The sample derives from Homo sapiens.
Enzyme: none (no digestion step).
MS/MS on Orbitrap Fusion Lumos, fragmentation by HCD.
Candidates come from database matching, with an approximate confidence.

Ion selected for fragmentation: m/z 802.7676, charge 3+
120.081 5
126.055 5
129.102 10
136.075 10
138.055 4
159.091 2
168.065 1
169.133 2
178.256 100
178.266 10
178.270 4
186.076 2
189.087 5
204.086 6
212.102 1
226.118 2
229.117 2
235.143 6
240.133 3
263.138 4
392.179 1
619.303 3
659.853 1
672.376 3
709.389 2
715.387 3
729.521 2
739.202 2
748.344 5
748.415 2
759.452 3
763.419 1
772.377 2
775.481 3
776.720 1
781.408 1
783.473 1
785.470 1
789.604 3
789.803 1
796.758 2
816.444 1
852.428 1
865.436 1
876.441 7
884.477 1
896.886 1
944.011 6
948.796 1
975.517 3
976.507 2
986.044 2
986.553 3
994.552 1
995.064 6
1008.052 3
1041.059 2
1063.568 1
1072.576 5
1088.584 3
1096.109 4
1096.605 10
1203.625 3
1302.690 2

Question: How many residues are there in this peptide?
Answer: 21 residues.

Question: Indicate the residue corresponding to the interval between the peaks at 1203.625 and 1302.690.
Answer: Measured gap 99.065 versus residue mass 99.068: a match to valine (V).

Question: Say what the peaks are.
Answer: imm. Y (136.075); y7 (876.441); a2 (235.143); y17²⁺ (944.011); y6 (748.344); y19²⁺ (1072.576); b2 (263.138); y8 (975.517); y9 (1088.584); y18³⁺ (672.376); y10 (1203.625); y5 (619.303); y18²⁺ (1008.052); y19³⁺ (715.387); precursor-H2O³⁺ (796.758); y11 (1302.690); y20³⁺ (748.415); y13-H2O²⁺ (763.419); y19-H2O²⁺ (1063.568); b3 (392.179); b12²⁺ (659.853)

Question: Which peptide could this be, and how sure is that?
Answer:
1. YVEKGTQGKIVDLVKELDRDT (secure, 98%)